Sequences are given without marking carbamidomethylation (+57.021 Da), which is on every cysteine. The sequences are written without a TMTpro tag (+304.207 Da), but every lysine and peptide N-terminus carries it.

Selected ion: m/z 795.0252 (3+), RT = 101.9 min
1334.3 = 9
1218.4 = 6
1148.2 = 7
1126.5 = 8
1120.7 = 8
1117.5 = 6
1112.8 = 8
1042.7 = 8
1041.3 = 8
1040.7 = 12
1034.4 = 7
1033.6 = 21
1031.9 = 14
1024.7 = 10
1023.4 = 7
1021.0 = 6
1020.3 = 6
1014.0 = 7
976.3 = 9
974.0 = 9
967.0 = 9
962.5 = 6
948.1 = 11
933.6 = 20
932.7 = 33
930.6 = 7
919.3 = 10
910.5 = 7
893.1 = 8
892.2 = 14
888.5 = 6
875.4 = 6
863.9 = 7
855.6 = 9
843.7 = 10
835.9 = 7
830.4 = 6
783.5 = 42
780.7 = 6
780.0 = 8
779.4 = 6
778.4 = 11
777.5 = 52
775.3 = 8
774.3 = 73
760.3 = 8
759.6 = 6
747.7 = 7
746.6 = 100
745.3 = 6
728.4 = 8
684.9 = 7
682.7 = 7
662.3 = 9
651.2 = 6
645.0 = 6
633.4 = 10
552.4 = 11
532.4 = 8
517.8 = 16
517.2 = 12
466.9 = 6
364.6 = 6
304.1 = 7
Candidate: NLTLWTSDQQDDDGGEGNN (prob. 0.99)
Modifications: only the fixed ones
Molecular formula: C91[13C]7H148N26[15N]2O41
Precursor error: +0.2 ppm
Bond coverage: 12 of 18
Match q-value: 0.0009
Source protein: 14-3-3 protein gamma (Ywhag, P61982)
Position in protein: 229-247
Protein's organism: Mus musculus
Measured neutral mass: 2382.054 Da
Termini: one end was not made by the enzyme
Marked peaks:
- y_3, 304.1
- b_2, 532.4
- b_3, 633.4
- y_7, 662.3
- b_9^2+, 682.7
- b_4-18, 728.4
- b_4 or b_10^2+, 746.6
- y_8-17, 760.3
- y_8, 777.5
- y_8 isotope, 778.4
- y_9, 892.2
- y_9 isotope, 893.1
- b_13^2+, 919.3
- b_5, 932.7
- b_5 isotope, 933.6
- b_15-18^2+, 967.0
- b_15^2+, 976.3
- y_10, 1020.3
- b_6, 1033.6
- b_6 isotope, 1034.4
- b_16^2+, 1040.7
- b_7, 1120.7

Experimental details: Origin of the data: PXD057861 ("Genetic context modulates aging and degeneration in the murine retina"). Sampled organism(s): Mus musculus. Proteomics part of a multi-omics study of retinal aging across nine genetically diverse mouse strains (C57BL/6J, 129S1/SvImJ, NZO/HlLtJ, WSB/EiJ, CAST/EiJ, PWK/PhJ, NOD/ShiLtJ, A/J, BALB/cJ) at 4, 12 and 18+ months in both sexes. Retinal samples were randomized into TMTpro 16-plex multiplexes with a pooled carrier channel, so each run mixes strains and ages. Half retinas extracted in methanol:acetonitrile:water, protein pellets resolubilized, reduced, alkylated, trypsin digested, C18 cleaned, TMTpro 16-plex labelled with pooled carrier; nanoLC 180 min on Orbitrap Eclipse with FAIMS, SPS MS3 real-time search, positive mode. Experimental condition: material: retina; mixed conditions: nine mouse strains at 4, 12 and 18 months, both sexes, plus pooled carrier channel. enzyme=trypsin. Tandem mass spectra were obtained on Orbitrap Eclipse by means of CID fragmentation. Fragment m/z values are accurate only to about 0.5.